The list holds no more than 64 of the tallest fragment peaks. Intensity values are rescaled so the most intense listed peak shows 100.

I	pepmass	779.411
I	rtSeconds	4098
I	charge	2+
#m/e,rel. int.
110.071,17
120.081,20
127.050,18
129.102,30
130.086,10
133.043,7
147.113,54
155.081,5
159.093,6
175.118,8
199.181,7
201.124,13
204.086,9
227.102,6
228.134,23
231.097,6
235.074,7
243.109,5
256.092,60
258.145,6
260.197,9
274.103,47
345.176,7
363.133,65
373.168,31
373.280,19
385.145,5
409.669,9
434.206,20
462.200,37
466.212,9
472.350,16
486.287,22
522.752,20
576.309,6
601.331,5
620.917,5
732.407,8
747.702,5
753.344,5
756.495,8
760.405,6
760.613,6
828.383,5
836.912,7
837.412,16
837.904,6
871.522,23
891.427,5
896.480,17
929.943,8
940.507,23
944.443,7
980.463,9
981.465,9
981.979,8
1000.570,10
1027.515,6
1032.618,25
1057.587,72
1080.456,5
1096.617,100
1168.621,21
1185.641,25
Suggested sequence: [Carbamyl]-TEVQGEDGQVVLIK [99%]
Formula: C66H112N18O25
Matched intensity: 40%
Cleavages seen: 10 of 13
Source protein: DNA-directed RNA polymerase III subunit RPC4 (POLR3D, P05423)
Assigned peaks:
129.102  y1-H2O
130.086  y1-NH3
147.113  y1
256.092  b2-H2O
260.197  y2
274.103  b2
345.176  a3
373.168  b3
373.280  y3
472.350  y4
756.495  y7
871.522  y8
1000.570  y9
1057.587  y10
1168.621  y11-NH3
1185.641  y11

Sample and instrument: The origin of the sample is Homo sapiens. The sample: strain: U2OS; treatment: untreated; time: 0 h; extract: His10-SUMO-2 conjugate purification (denaturing). The digest was prepared with trypsin. The fragmentation method was HCD.